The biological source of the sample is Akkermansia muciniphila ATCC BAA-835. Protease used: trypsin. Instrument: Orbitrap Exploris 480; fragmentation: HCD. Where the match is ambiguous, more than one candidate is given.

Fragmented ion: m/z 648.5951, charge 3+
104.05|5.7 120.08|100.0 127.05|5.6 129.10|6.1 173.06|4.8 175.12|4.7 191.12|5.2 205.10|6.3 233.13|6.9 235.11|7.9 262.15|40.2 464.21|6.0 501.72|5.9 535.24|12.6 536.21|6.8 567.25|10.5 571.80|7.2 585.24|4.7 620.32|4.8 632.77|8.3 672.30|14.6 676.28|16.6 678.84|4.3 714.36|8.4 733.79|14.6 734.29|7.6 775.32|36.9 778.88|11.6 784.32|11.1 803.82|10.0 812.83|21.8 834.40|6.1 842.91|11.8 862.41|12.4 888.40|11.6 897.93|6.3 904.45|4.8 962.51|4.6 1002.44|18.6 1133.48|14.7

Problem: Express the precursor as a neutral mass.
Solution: Using (m/z − 1.00728) × 3, the mass is 1942.763 Da.

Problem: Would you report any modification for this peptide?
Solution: Modifications to report: none.

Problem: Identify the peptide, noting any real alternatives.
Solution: {"GDFGTDSMMNICHASDSR": "99%"}

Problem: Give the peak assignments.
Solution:
| m/z | ion |
|---|---|
| 175.12 | y1 |
| 262.15 | y2 |
| 464.21 | y4 |
| 535.24 | y5 |
| 672.30 | y6 |
| 775.32 | y7 |
| 888.40 | y8 |
| 1002.44 | y9 |
| 501.72 | y9^2 |
| 1133.48 | y10 |
| 567.25 | y10^2 |
| 632.77 | y11^2 |
| 676.28 | y12^2 |
| 733.79 | y13^2 |
| 784.32 | y14^2 |
| 812.83 | y15^2 |
| 173.06 | b2 |
| 803.82 | y15-H2O^2 |
| 205.10 | internal-FG |
| 104.05 | Imm-M |
| 120.08 | Imm-F |

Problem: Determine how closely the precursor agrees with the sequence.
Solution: +1.4 ppm, based on a calculated m/z of 648.5942.